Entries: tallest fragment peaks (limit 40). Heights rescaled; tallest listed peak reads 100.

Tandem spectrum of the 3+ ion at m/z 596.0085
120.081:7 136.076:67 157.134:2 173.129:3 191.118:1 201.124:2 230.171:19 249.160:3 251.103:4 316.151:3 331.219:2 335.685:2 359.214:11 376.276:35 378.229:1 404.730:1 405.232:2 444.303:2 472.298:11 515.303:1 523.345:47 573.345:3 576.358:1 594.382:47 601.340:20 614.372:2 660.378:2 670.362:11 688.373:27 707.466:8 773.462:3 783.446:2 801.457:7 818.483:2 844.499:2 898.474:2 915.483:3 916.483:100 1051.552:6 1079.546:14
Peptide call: [+229.1629]-ELESLDYLAFK[+229.1629]
Chance of being right: 99%
PTMs: a TMT 6/10/11-plex tag on the N-terminus and a TMT 6/10/11-plex tag on K11
Elemental formula: C78[13C]8H134N14[15N]2O24
Monoisotopic mass: 1784.9966 Da
Explained intensity: 94%
Bond coverage: 10 of 10
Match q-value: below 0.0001
Species: Mus musculus
Observed mass: 1785.004 Da
Identified fragments: 916.483 [b6] | 136.076 [imm(Y)] | 523.345 [y2] | 594.382 [y3] | 376.276 [y1] | 688.373 [b4] | 601.340 [b3] | 230.171 [tag ion] | 1079.546 [b7] | 670.362 [b4-H2O] | 359.214 [b1] | 472.298 [b2] | 707.466 [y4] | 801.457 [b5] | 120.081 [imm(F)] | 1051.552 [a7] | 573.345 [a3] | 773.462 [a5] | 316.151 [internal SLD] | 173.129 [internal SL-CO] | 898.474 [b6-H2O] | 783.446 [b5-H2O] | 331.219 [a1] | 444.303 [a2] | 660.378 [a4] | 201.124 [internal SL]

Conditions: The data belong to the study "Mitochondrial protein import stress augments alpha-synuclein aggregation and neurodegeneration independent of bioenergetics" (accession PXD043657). Taxonomy: Mus musculus. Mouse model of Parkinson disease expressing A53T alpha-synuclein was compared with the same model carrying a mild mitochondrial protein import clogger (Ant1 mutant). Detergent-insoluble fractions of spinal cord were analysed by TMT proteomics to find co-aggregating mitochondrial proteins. Protein cleavage by trypsin. Instrument: Orbitrap Fusion Lumos.